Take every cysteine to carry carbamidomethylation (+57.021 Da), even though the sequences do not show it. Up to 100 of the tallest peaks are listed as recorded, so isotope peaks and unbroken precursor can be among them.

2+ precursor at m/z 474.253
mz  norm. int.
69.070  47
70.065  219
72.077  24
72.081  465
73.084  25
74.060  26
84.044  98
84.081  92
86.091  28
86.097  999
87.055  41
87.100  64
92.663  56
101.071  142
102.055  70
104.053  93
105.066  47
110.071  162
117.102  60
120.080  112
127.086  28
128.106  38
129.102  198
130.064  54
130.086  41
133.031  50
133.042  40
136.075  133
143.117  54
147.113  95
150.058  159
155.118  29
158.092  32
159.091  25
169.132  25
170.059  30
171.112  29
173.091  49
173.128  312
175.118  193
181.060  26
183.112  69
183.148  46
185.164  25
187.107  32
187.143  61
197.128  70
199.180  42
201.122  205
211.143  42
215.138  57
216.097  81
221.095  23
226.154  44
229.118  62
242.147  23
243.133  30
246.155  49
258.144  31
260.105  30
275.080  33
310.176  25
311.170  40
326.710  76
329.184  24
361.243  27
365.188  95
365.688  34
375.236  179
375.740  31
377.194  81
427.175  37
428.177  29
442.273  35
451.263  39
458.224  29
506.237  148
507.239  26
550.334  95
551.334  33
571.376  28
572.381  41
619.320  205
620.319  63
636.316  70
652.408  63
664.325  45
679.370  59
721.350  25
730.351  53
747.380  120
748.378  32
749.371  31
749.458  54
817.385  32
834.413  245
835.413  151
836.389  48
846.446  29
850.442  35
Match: ISQLEMAR 0.99
Mods: none
Molecular formula: C39H70N12O13S
Calculated mass: 946.4906 Da
Intensity explained: 46%
Backbone bonds with an ion: 7 of 7
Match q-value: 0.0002
Source protein: Moesin (MSN, P26038)
Position in protein: 428-435
Neutral mass: 946.491 Da
Explained peaks: 86.097 L/I immonium, 173.128 a2, 834.413 y7, 201.122 b2, 619.320 y5, 175.118 y1, 835.413 y7 M+1, 506.237 y4, 101.071 Q immonium, 747.380 y6, 84.044 E-H2O immonium, 365.188 y6-H2O^2, 104.053 M immonium, 377.194 y3, 102.055 E immonium, 183.112 b2-H2O, 87.100 L/I immonium M+1, 620.319 y5 M+1, 730.351 y6-NH3, 246.155 y2, 311.170 b3-H2O, 365.688 y6-H2O^2 M+1, 748.378 y6 M+1, 158.092 y1-NH3, 817.385 y7-NH3, 458.224 int SQLE, 507.239 y4 M+1, 329.184 b3

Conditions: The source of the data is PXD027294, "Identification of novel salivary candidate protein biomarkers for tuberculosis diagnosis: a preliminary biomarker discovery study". Sample organism: Homo sapiens. Sample details: material: saliva. Digestion was done with trypsin. Instrument = Q Exactive; fragmentation = HCD.